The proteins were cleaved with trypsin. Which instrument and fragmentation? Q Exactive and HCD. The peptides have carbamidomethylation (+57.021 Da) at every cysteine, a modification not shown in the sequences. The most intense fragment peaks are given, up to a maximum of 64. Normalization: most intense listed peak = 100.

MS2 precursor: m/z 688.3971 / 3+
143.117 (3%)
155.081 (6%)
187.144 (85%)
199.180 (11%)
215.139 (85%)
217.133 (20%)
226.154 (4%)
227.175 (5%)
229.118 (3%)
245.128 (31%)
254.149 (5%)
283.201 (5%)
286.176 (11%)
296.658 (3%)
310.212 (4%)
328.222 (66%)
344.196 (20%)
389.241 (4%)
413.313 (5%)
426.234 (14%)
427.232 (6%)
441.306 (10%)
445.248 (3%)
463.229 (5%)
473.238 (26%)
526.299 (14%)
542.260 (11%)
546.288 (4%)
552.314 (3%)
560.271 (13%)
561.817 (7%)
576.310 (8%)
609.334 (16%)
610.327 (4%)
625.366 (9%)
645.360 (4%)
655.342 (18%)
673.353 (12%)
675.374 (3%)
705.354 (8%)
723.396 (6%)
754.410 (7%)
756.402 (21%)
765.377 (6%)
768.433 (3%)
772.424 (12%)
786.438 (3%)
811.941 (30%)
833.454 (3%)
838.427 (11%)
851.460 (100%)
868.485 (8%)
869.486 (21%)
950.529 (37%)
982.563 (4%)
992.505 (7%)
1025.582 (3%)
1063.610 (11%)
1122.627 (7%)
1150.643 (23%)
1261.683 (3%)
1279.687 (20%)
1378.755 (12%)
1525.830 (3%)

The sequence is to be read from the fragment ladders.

From precursor m/z 688.3971 and charge 3+, the neutral mass comes to 2062.169 Da.

The y series goes from the C-terminus, and its starting value is water plus a proton (19.018):
y(n) 389.241: +370.223 = residues not identified by this step
y(n) 526.299: +137.058 = H
y(n) 625.366: +99.067 = V
y(n) 754.410: +129.044 = E
y(n) 851.460: +97.050 = P
y(n) 950.529: +99.069 = V
y(n) 1063.610: +113.081 = L/I
y(n) 1150.643: +87.033 = S
y(n) 1279.687: +129.044 = E
y(n) 1378.755: +99.068 = V
y(n) 1525.830: +147.075 = F
MH+ minus the last y ion: 537.35 = residues not identified by this step

b series (read from the N-terminus; start 1.007, a proton):
b2 215.139: +214.132 = a gap that could be L/I + T
b3 328.222: +113.083 = L/I
b4 441.306: +113.084 = L/I

From b 441.306, y 1525.830 and the neutral mass: 97.05 = P

These singly charged ions give only part of the sequence: [214.132]LLPFVESLVPEVH[370.223]. L stands for leucine or isoleucine, which have the same mass.

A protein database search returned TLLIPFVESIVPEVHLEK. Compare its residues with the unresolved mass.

214.132 = TL (calculated 214.132)
370.223 = LEK (calculated 370.222)
The whole peptide comes to 2062.171 Da, against 2062.169 measured.

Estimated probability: 0.99
Assignments:
y(3)	389.241
y(4)	526.299
y(5)	625.366
y(6)	754.410
y(7)	851.460
y(7)++	426.234
y(8)	950.529
y(9)	1063.610
y(10)	1150.643
y(11)	1279.687
y(12)	1378.755
y(13)	1525.830
y(14)++	811.941
y(15)++	868.485
b(2)	215.139
b(3)	328.222
b(4)	441.306
y(7)-H2O	833.454
y(11)-H2O	1261.683
b(3)-H2O	310.212
b(9)-H2O	982.563
a(2)	187.144
a(4)	413.313
int. LL-CO	199.180
int. PF-CO	217.133
int. LL	227.175
int. VE	229.118
int. PF	245.128
int. PFV	344.196
int. PEVH	463.229
int. PFVE	473.238
int. PFVES	560.271
int. PEVHL	576.310
int. PFVESI	673.353
int. PEVHLE	705.354